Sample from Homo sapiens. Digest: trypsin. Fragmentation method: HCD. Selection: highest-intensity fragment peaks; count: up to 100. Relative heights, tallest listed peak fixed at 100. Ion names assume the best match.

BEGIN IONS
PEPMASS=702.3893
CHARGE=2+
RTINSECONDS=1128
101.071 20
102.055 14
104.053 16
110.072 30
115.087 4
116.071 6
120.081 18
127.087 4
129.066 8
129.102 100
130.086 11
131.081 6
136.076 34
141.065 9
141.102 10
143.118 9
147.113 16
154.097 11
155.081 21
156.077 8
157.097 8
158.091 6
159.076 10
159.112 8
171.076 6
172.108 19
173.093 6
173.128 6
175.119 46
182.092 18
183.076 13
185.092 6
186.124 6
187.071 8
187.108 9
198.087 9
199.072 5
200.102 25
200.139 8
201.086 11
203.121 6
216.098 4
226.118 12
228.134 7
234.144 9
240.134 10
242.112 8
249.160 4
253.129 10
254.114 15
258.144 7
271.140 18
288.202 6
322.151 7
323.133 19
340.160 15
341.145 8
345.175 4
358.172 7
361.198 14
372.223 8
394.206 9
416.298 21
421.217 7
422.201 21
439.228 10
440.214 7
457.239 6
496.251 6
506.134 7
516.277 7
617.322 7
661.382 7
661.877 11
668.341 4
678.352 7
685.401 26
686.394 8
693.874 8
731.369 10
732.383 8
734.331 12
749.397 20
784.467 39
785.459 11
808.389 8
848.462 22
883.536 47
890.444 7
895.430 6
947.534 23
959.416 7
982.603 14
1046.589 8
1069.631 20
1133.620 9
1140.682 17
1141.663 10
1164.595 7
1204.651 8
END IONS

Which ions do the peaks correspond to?
883.536 [y8-CH4SO], 175.119 [y1], 784.467 [y7-CH4SO], 685.401 [y6-CH4SO], 200.102 [b2], 947.534 [y8], 848.462 [y7], 416.298 [y3], 101.071 [a1], 749.397 [y6], 1069.631 [y10-CH4SO], 172.108 [a2], 182.092 [b2-H2O], 271.140 [b3], 104.053 [imm M], 340.160 [b4-H2O], 254.114 [b3-NH3], 982.603 [y9-CH4SO], 183.076 [b2-NH3], 253.129 [b3-H2O], 240.134 [internal ASV-H2O], 439.228 [b5-H2O], 1133.620 [y10], 341.145 [b4-NH3], 1046.589 [y9], 693.874 [p-NH3++], 1204.651 [y11], 258.144 [internal ASV], 440.214 [b5-NH3], 358.172 [b4], 678.352 [y5], 457.239 [b5], 158.091 [y1-NH3], 288.202 [y2]

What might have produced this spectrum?
QAASVVVAM(+15.99)DKLR
How sure: almost certain, 99%
Lower-ranked matches: none found

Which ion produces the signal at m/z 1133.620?
Ion y10 is the peak at m/z 1133.620: the last 10 residues (SVVVAMDKLR), charge 1+.

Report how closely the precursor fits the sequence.
Referenced to the computed m/z of 702.3874, the error is +2.7 ppm.